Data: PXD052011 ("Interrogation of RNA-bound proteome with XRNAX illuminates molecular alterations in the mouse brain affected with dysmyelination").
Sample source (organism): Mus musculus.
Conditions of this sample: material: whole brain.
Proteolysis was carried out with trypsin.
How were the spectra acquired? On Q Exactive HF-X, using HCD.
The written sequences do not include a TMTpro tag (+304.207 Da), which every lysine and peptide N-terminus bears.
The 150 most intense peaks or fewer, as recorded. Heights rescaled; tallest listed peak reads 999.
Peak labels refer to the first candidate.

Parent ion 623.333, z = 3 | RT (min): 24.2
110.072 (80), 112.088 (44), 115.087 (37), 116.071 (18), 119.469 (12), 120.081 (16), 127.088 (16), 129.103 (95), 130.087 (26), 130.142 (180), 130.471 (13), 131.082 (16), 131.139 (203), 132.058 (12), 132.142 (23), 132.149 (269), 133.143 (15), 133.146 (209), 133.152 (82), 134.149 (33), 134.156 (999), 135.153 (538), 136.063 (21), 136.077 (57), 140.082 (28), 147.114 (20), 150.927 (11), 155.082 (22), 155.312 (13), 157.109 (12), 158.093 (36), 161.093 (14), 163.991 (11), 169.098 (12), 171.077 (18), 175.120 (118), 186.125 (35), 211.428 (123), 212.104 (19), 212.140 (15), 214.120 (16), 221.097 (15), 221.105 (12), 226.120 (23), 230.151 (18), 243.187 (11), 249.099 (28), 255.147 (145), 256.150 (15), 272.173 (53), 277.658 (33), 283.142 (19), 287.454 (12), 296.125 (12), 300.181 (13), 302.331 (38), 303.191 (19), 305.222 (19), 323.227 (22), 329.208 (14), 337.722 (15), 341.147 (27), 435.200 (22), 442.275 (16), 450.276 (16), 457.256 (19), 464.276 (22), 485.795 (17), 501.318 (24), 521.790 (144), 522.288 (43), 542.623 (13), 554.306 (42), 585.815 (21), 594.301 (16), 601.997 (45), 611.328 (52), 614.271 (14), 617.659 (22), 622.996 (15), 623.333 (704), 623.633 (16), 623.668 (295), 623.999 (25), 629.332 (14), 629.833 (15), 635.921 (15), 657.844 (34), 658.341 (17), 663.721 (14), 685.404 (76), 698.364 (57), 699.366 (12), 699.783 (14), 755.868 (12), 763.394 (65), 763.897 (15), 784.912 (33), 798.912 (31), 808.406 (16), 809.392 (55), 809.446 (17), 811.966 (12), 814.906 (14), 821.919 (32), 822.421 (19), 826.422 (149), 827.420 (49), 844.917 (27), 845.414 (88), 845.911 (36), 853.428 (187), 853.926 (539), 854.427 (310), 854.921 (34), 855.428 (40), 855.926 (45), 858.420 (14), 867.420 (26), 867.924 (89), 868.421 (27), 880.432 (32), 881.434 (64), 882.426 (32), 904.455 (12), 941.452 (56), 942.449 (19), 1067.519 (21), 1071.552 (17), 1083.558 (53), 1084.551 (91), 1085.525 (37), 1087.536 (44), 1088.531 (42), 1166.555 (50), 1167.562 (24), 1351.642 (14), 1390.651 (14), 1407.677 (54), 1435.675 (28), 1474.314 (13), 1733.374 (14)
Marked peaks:
* 112.09 = immonium R-17
* 130.14 = reporter
* 131.14 = reporter
* 132.14 = reporter
* 132.15 = reporter
* 133.14 = reporter
* 133.15 = reporter
* 133.15 = reporter
* 134.15 = reporter
* 134.16 = reporter
* 135.15 = reporter
* 157.11 = y_1-18
* 158.09 = y_1-17
* 175.12 = y_1
* 212.10 = internal-GPG
* 226.12 = internal-GAP
* 255.15 = y_2-17
* 256.15 = y_2-17 M+1
* 272.17 = y_2
* 277.66 = y_6(2+)
* 283.14 = internal-PGGA
* 341.15 = internal-PQD
* 457.26 = y_5
* 464.28 = b_6(2+)
* 501.32 = b_2-17
* 521.79 = b_7(2+)
* 522.29 = b_7(2+) M+1
* 554.31 = y_6
* 585.82 = b_8(2+)
* 594.30 = y_7-17
* 611.33 = y_7
* 617.66 = precursor-17(3+)
* 623.33 = precursor(3+)
* 623.67 = precursor(3+) M+1
* 624.00 = precursor(3+) M+2
* 629.33 = b_9(2+)
* 629.83 = b_9(2+) M+1
* 657.84 = b_10(2+)
* 658.34 = b_10(2+) M+1
* 685.40 = b_4-17
* 698.36 = y_8
* 699.37 = y_8 M+1
* 763.39 = b_13(2+)
* 763.90 = b_13(2+) M+1
* 798.91 = b_14(2+)
* 808.41 = y_9-18
* 809.39 = y_9-17
* 826.42 = y_9
* 827.42 = y_9 M+1
* 941.45 = y_10
* 942.45 = y_10 M+1
* 1166.56 = y_12
* 1167.56 = y_12 M+1
* 1390.65 = y_15-17
* 1407.68 = y_15
Peptide candidates:
1. RGPSPQDQSGPGGAPR - 0.99
Chemical formula: C71[13C]7H127N25[15N]2O26; Calculated mass: 1866.9621 Da; Bonds covered: 11 of 15; Protein's organism: Mus musculus; Neutral mass: 1866.977 Da; Residues the ladder does not order: G2-S4, P5-Q6